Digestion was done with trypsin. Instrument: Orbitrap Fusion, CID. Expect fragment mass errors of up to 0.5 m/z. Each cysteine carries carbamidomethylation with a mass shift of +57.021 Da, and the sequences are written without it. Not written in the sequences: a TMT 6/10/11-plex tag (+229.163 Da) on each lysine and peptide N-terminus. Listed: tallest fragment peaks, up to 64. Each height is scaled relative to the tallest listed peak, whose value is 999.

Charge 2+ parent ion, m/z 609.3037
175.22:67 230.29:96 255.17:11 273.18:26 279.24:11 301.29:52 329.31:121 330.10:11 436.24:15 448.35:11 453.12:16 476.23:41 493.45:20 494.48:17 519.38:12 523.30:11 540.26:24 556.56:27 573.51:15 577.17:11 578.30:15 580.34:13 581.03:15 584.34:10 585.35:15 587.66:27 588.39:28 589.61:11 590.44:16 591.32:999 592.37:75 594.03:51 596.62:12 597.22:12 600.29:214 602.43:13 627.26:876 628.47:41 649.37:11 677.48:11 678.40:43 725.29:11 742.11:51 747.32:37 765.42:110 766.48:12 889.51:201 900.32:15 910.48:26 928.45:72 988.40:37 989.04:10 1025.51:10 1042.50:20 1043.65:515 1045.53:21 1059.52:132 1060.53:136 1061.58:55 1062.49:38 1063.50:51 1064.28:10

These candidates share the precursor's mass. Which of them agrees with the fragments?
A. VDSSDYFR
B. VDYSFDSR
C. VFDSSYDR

It's C: VFDSSYDR.

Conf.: very high, 99%
Fragment matches:
m/z 175.22: y1
m/z 273.18: y2-NH3
m/z 301.29: a1
m/z 329.31: b1
m/z 476.23: b2
m/z 540.26: y4
m/z 591.32: b3
m/z 592.37: b3 iso1
m/z 600.29: prec-H2O^2+
m/z 627.26: y5
m/z 678.40: b4
m/z 747.32: b5-H2O
m/z 765.42: b5
m/z 766.48: b5 iso1
m/z 889.51: y7
m/z 910.48: b6-H2O
m/z 928.45: b6
m/z 1043.65: b7